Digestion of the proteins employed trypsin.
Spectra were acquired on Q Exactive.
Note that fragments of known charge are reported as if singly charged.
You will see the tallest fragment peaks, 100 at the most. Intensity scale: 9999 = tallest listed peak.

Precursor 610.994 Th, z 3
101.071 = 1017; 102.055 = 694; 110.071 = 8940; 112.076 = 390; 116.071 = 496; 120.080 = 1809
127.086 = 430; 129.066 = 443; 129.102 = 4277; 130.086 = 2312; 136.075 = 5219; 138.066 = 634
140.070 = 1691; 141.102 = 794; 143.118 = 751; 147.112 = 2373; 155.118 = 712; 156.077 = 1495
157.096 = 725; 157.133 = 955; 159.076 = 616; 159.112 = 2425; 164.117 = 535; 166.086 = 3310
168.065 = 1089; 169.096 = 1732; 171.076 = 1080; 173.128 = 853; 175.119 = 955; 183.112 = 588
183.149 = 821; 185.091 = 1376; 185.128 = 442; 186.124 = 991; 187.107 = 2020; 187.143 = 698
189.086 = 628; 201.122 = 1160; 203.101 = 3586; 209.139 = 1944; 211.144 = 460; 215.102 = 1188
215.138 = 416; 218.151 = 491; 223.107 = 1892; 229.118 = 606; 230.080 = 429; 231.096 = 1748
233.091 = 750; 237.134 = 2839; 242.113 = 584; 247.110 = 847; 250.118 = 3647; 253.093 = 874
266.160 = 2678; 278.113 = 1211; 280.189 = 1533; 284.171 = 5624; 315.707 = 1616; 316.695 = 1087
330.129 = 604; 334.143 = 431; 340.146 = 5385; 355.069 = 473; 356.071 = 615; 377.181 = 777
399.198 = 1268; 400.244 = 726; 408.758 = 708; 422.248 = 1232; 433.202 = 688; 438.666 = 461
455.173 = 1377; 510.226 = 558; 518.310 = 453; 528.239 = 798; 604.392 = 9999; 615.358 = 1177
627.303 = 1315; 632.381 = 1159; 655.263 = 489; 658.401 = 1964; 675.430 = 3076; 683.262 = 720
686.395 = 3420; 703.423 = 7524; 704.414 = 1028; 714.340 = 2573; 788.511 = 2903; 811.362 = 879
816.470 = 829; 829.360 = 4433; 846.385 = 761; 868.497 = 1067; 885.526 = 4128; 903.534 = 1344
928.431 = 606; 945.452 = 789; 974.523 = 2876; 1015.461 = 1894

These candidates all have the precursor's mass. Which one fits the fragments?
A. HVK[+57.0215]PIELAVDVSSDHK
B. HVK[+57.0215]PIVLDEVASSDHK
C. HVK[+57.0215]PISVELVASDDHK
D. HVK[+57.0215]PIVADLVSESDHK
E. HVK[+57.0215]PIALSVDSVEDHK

Result: E, HVK[+57.0215]PIALSVDSVEDHK. Matches among the b and y ions: 7 for A, 7 for B, 7 for C, 7 for D and 16 for E.

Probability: 90%
Peak annotations: y1 at 147.112, y2 at 284.171, y3 at 399.198, y4 at 528.239, y5 at 627.303, y6 at 714.340, y7 at 829.360, y8 at 928.431, y9 at 1015.461, b2 at 237.134, b3 at 422.248, b5 at 632.381, b5(2+) at 316.695, b6 at 703.423, b7(2+) at 408.758, b8 at 903.534, y1-18 at 129.102, y1-17 at 130.086, y2-18 at 266.160, y4-18 at 510.226, y7-18 at 811.362, b5-17 at 615.358, b6-17 at 686.395, b7-17(2+) at 400.244, b8-18 at 885.526, a2 at 209.139, a5 at 604.392, a6 at 675.430, Imm-E at 102.055, Imm-H at 110.071